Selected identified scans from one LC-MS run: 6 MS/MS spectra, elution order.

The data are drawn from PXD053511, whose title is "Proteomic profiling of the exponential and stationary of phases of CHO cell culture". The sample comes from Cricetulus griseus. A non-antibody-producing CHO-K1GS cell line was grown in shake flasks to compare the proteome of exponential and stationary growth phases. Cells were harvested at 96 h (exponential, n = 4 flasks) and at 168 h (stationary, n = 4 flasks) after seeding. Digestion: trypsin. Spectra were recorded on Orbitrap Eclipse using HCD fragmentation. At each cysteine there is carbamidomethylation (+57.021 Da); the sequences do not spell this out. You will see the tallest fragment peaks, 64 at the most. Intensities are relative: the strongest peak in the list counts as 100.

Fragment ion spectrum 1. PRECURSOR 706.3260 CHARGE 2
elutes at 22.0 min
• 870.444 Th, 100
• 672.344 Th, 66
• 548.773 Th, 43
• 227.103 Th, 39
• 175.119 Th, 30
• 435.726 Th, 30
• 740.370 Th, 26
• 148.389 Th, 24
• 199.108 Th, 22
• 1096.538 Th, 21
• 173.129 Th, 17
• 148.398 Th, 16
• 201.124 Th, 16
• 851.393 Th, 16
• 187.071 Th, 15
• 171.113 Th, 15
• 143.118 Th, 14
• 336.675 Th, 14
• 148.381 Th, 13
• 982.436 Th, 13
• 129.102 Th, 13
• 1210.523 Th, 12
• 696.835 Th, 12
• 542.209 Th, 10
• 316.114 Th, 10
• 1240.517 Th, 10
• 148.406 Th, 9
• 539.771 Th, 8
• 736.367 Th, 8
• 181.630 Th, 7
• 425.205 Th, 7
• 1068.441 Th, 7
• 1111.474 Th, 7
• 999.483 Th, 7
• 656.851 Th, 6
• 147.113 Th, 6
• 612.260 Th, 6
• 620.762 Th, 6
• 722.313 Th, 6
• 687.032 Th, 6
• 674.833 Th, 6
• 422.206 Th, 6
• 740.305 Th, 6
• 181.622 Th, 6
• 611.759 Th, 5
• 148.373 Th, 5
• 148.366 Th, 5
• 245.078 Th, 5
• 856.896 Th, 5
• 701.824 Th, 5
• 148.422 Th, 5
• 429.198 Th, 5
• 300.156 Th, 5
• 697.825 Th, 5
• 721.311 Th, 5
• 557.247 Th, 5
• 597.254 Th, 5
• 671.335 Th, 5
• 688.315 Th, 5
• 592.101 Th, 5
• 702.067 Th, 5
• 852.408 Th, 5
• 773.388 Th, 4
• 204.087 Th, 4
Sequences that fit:
#1 ADEPEPTPGSGGAAR - confident, 99%
Modifications: none; Bond coverage: 7 of 14; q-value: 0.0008; Taxon: Cricetulus griseus
Ions assigned: y10 870.444 | y8 672.344 | y12++ 548.773 | internal EP 227.103 | y1 175.119 | y10++ 435.726 | internal PT 199.108 | y12 1096.538 | b2 187.071 | internal PT-CO 171.113 | y8++ 336.675 | b5 542.209 | b3 316.114 | y12-H2O++ 539.771 | internal PEPT 425.205 | y11 999.483 | b7 740.305 | internal DE 245.078 | y9 773.388

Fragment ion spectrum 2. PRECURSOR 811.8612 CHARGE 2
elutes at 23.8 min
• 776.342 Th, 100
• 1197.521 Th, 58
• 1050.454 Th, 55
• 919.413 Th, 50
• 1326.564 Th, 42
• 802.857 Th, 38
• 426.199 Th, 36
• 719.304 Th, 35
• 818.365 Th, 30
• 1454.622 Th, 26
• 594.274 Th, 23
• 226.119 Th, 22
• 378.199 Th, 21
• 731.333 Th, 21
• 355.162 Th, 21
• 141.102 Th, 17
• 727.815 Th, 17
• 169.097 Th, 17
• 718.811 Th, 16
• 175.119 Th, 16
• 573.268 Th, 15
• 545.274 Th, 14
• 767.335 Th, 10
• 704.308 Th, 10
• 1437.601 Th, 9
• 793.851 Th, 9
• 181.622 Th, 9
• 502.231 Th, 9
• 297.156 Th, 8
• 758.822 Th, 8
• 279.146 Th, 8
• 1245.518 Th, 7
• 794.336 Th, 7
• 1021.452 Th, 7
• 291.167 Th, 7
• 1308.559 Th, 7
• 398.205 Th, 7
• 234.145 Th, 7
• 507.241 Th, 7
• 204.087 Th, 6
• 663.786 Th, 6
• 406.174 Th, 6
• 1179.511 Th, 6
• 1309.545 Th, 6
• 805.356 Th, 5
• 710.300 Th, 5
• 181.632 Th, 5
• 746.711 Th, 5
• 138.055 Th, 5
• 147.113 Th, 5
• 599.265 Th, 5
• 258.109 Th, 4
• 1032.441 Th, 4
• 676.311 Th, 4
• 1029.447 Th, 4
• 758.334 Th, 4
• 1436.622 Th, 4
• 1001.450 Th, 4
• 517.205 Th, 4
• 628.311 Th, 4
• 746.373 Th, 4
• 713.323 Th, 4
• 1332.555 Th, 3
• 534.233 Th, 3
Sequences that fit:
#1 APQEFMTSHSESGSK - confident, 99%
Modifications: none; Bond coverage: 14 of 14; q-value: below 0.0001
Ions assigned: y14++ 776.342 | y11 1197.521 | y10 1050.454 | y9 919.413 | y12 1326.564 | p-H2O++ 802.857 | b4 426.199 | y13-NH3++ 719.304 | y8 818.365 | y13 1454.622 | y6 594.274 | internal PQ 226.119 | y4 378.199 | y7 731.333 | internal PQE 355.162 | a2 141.102 | y13++ 727.815 | b2 169.097 | y13-H2O++ 718.811 | b5 573.268 | a5 545.274 | y14-H2O++ 767.335 | b6 704.308 | y13-NH3 1437.601 | internal PQEF 502.231 | b3 297.156 | b3-H2O 279.146 | b11 1245.518 | y3 291.167 | y12-H2O 1308.559 | a4 398.205 | y2 234.145 | y5 507.241 | y12++ 663.786 | y11-H2O 1179.511 | y12-NH3 1309.545 | b7 805.356 | y1 147.113 | y11++ 599.265 | internal QE 258.109 | y10-H2O 1032.441 | a6 676.311 | b9 1029.447 | y13-H2O 1436.622 | a9 1001.450 | y7-H2O 713.323 | b12 1332.555

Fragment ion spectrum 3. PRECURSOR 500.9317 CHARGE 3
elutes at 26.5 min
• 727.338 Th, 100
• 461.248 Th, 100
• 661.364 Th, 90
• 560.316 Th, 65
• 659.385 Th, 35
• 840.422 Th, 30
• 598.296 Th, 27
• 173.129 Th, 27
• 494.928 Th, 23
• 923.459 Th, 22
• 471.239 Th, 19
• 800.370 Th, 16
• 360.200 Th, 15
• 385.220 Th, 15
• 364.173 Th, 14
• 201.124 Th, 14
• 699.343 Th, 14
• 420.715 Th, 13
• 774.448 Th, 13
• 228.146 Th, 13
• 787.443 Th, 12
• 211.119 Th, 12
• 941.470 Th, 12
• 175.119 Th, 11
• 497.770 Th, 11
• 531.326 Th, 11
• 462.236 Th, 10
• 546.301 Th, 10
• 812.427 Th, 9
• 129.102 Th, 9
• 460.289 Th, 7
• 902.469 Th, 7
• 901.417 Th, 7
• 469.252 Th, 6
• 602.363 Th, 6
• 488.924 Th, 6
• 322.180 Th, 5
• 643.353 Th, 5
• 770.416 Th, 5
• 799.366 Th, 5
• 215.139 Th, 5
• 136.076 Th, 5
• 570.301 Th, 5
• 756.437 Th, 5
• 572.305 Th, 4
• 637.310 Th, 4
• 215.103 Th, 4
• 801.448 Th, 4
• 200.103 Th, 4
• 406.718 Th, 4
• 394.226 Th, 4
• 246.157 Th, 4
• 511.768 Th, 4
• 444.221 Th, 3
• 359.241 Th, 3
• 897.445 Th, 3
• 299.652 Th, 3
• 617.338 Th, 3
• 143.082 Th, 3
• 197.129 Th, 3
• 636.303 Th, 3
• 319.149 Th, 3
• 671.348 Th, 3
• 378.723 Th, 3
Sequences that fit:
#1 ARPGSEELTVTNAR - confident, 99%
Modifications: none; Bond coverage: 10 of 13; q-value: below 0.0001
Ions assigned: b7 727.338 | y4 461.248 | y6 661.364 | y5 560.316 | b8 840.422 | b6 598.296 | internal TV-CO 173.129 | p-H2O+++ 494.928 | b9-H2O 923.459 | b9++ 471.239 | y3 360.200 | b7++ 364.173 | internal TV 201.124 | a7 699.343 | b8++ 420.715 | y7 774.448 | b2 228.146 | b2-NH3 211.119 | b9 941.470 | y1 175.119 | b9-H2O++ 462.236 | a8 812.427 | b5 469.252 | y6-H2O++ 322.180 | y6-H2O 643.353 | internal LT 215.139 | a6 570.301 | y7-H2O 756.437 | y2 246.157 | b10-H2O++ 511.768 | y4-NH3 444.221 | b6++ 299.652 | internal LT-H2O 197.129 | y7-H2O++ 378.723

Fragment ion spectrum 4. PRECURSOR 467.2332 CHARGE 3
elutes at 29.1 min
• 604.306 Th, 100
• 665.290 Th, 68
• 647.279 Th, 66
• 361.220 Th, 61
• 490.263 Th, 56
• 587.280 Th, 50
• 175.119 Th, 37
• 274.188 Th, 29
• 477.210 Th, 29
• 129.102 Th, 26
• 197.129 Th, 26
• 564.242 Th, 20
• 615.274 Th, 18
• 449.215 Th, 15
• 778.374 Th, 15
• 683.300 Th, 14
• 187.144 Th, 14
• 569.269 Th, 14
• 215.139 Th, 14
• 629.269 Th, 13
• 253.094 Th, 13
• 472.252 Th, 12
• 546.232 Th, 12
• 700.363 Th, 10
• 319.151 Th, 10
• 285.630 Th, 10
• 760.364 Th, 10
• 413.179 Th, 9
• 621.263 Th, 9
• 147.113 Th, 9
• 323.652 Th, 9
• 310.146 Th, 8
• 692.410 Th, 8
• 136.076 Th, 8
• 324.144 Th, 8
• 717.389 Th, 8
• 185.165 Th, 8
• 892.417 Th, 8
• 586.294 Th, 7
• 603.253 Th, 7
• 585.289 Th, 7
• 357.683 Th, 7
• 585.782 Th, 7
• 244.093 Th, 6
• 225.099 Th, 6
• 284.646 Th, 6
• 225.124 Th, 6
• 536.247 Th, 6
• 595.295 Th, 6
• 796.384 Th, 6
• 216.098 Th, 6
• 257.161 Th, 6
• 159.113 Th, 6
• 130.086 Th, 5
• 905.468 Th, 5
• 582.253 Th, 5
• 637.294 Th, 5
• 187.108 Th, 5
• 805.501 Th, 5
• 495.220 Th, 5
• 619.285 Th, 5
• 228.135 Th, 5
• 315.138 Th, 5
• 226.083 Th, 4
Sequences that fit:
#1 ELDHSTLNESVR - confident, 99%
Modifications: none; Bond coverage: 8 of 11; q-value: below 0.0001
Ions assigned: y5 604.306 | b6-H2O 665.290 | y3 361.220 | y4 490.263 | y5-NH3 587.280 | y1 175.119 | y2 274.188 | b4-H2O 477.210 | b5-H2O 564.242 | b7-H2O 778.374 | b6 683.300 | a2 215.139 | internal DH 253.094 | y4-H2O 472.252 | y6-NH3 700.363 | y6 717.389 | b8-H2O 892.417 | y5-H2O 586.294 | internal NE 244.093 | internal HS 225.099 | b2-H2O 225.124 | b7 796.384 | internal NE-CO 216.098 | y2-NH3 257.161 | internal SV-CO 159.113 | y8 905.468 | b5 582.253 | internal SV 187.108 | b4 495.220 | internal LN 228.135 | internal NE-H2O 226.083

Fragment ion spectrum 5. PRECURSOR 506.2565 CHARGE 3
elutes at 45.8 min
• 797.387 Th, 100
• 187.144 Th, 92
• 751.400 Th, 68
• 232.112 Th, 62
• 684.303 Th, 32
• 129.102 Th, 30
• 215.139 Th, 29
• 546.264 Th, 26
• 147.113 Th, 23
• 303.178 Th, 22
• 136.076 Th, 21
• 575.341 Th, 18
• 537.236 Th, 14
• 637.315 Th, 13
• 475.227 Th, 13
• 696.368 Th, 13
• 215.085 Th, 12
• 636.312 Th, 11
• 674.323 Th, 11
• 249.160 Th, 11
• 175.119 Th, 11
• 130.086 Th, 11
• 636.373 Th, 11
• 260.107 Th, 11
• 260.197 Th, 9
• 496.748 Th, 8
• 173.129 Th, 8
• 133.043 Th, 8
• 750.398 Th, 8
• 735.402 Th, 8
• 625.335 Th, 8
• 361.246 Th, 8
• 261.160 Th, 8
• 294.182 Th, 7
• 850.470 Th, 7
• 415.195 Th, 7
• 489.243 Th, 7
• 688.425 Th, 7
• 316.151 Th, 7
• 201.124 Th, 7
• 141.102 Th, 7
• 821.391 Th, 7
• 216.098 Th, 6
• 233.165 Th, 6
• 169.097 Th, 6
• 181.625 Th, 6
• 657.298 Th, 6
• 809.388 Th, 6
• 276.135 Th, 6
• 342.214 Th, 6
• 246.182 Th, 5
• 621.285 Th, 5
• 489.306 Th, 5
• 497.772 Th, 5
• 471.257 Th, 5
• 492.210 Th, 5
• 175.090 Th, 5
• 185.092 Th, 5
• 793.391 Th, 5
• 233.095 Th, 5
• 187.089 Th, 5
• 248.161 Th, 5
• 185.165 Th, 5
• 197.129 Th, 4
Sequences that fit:
#1 SQQAPLAFQAGDQR - probable, 90%
Modifications: none; Bond coverage: 9 of 13; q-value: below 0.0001
Ions assigned: y5 546.264 | y2 303.178 | y4 475.227 | b7 696.368 | y6 674.323 | y1 175.119 | b6 625.335 | b4 415.195 | y7 821.391 | b2 216.098 | y6-NH3 657.298
Looks chimeric with: CVDFQTLK [z=2] - y1 147.113 | b2 260.107 | y2 260.197 | y3 361.246 | y4 489.306 | y5 636.373 | y6 751.400 | y7 850.470

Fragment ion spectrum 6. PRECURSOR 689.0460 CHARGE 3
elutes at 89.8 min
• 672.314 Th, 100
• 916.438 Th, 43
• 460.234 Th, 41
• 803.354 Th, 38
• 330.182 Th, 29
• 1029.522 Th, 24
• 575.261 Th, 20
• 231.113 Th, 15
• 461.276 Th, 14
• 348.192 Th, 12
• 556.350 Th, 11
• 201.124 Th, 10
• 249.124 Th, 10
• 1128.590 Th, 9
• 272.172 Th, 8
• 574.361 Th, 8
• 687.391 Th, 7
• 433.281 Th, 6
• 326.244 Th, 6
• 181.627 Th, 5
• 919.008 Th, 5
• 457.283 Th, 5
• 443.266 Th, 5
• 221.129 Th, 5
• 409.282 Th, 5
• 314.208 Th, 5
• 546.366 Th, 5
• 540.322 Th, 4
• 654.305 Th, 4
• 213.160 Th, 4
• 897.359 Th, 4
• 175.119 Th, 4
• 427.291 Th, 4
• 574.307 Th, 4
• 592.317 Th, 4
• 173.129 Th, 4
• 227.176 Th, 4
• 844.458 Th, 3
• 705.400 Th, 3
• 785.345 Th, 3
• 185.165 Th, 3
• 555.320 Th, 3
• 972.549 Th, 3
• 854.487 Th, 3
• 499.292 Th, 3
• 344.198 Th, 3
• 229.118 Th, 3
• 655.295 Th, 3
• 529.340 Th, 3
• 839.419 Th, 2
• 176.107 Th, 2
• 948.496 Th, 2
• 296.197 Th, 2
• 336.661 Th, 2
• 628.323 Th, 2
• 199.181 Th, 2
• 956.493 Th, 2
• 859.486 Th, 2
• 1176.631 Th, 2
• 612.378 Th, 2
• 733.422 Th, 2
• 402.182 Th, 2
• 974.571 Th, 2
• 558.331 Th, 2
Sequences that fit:
#1 DIEEIIKDIHNLEDIKK - probable, 90%
Modifications: none; Bond coverage: 6 of 16; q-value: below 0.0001
Ions assigned: a2 201.124 | y15++ 919.008 | y9++ 555.320 | y14++ 854.487 | b2 229.118 | b14++ 839.419 | b8 956.493 | y7 859.486 | y12++ 733.422